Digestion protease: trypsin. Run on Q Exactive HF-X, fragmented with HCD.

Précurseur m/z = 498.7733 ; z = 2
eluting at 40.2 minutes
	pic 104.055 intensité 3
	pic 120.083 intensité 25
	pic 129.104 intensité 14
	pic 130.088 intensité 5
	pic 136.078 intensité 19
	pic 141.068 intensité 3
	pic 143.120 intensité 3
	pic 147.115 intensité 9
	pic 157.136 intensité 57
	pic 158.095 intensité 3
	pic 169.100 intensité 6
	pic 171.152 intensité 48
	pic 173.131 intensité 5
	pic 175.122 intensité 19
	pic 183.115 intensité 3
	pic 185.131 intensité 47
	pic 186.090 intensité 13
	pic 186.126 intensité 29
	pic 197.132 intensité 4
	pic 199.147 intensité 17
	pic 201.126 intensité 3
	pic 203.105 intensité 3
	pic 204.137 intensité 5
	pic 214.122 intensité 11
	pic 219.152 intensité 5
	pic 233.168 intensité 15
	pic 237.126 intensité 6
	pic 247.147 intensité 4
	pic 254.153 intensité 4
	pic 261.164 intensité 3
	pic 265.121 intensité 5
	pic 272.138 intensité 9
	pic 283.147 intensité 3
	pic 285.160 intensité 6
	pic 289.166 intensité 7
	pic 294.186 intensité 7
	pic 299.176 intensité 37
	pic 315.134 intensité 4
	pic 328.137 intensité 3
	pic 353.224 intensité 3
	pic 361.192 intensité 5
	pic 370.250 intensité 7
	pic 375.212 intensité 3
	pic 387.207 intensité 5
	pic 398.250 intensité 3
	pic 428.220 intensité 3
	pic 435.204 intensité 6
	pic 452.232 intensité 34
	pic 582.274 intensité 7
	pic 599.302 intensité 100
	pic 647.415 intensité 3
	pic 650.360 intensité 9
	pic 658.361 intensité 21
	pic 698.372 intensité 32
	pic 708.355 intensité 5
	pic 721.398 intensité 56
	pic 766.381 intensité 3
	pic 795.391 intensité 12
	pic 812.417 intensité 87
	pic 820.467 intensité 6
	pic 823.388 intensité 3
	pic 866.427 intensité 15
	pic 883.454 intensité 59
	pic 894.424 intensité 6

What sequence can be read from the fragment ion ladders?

The precursor sits at m/z 498.7733 with charge 2+, so the neutral mass is 995.532 Da.

y-ion ladder, read starting at the C-terminus, from H2O plus a proton (19.018):
y1 175.122: +156.104 = R
y2 289.166: +114.044 = N
y3 452.232: +163.066 = Y
y4 599.302: +147.070 = F
y5 698.372: +99.070 = V
y6 812.417: +114.045 = N
y7 883.454: +71.037 = A
Last y -> MH+ (whole peptide): 113.09 = L/I

b series, reading in from the N-terminus, initial value a proton (1.007):
b2 185.131: +184.124 = a mass that would fit A + L/I
b3 299.176: +114.045 = N
b4 398.250: +99.074 = V

Spectrum assigned to IANVFYNR (calc. 995.519 Da). Note that the steps do not separate L from I.

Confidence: 0.99
Fragment ions:
175.122 → y1
289.166 → y2
452.232 → y3
599.302 → y4
698.372 → y5
812.417 → y6
883.454 → y7
185.131 → b2
299.176 → b3
398.250 → b4
158.095 → y1-NH3
272.138 → y2-NH3
435.204 → y3-NH3
582.274 → y4-NH3
795.391 → y6-NH3
866.427 → y7-NH3
157.136 → a2
370.250 → a4
186.090 → internal-AN
186.126 → internal-NV-CO
214.122 → internal-NV
219.152 → internal-VF-CO
247.147 → internal-VF
285.160 → internal-ANV
361.192 → internal-NVF
120.083 → F immonium
136.078 → Y immonium